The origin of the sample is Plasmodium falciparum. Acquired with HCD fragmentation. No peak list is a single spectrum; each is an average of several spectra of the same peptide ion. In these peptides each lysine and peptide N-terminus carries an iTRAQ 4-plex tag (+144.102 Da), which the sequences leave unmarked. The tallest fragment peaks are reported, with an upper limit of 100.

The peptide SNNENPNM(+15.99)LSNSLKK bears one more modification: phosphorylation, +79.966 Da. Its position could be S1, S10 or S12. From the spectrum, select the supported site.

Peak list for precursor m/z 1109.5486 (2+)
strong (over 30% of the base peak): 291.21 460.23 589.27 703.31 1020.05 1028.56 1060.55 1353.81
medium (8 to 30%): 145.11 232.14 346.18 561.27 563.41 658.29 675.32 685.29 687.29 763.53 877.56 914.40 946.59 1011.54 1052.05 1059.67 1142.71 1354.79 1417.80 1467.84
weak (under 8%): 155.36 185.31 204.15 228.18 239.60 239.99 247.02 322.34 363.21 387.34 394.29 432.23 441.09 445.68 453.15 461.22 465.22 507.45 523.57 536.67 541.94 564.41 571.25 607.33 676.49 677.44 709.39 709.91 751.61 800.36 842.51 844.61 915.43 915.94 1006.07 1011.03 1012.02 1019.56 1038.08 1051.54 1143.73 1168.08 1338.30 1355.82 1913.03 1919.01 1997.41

The site turns out to be S10: SNNENPNM(+15.99)LS(+79.97)NSLKK. S10 accounts for y4 at 763.53 and y5 at 877.56, which S12 cannot do. Evidence: b3 at 460.23, b4 at 589.27 and b5 at 703.31. Fits S10. Does not fit S1.

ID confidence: 99%
Annotation:
703.31 b5
589.27 b4
1060.55 precursor-H3PO4²⁺
460.23 b3
291.21 y1
563.41 y2
1417.80 y10-H3PO4
1059.67 y7-H3PO4
946.59 y6-H3PO4
561.27 a4
763.53 y4
145.11 whole tag
877.56 y5
914.40 b7
232.14 b1
346.18 b2
685.29 b5-H2O
675.32 a5
676.49 y3
432.23 a3
800.36 b6
564.41 y2 13C
571.25 b4-H2O
204.15 a1